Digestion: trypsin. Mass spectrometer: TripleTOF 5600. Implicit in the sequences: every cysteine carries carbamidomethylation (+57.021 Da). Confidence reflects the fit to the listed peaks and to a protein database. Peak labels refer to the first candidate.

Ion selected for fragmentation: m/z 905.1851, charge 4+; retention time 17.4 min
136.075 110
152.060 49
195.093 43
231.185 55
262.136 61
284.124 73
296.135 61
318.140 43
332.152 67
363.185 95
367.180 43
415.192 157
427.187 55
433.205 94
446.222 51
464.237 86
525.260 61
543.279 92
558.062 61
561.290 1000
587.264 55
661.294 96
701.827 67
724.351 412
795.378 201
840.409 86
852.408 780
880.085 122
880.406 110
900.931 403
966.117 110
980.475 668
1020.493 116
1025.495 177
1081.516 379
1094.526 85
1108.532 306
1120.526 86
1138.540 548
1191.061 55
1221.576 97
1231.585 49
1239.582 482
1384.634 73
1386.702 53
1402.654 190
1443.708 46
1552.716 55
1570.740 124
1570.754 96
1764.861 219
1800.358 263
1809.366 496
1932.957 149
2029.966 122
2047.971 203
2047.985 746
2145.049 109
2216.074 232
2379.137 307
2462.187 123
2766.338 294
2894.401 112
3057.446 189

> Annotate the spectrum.
ion	m/z
y2	262.14
y3	363.19
y4	464.24
y5	561.29
y6	724.35
y7	795.38
y8	852.41
y10	980.48
y11	1081.52
y12	1138.54
y13	1239.58
y14	1402.65
y14^2	701.83
y16	1570.74
b3	296.14
b4	367.18
b18	1764.86
b20	1932.96
b21	2047.97
b22	2145.05
b23	2216.07
b23^2	1108.53
b24	2379.14
b27^3	880.09
b29	2766.34
b31	2894.40
b32	3057.45
y4-H2O	446.22
y5-H2O	543.28
y12-H2O	1120.53
y13-H2O	1221.58
y14-H2O	1384.63
y16-H2O	1552.72
b6-H2O	587.26
b21-H2O	2029.97
b25-H2O	2462.19
b25-H2O^2	1231.59
precursor-NH3^4	900.93
precursor^2	1809.37
int(PAD)	284.12
Y immonium	136.08

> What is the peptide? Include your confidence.
HGTAHTGPHGHHRPAAAAPADPAYTGTGAGAYPTTDK, probability 99%

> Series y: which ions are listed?
y2, y3, y4, y5, y6, y7, y8, y10, y11, y12, y13, y14 and y16.

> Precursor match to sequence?
Calc. m/z 905.1809, error +4.7 ppm.

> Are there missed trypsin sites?
No site was missed.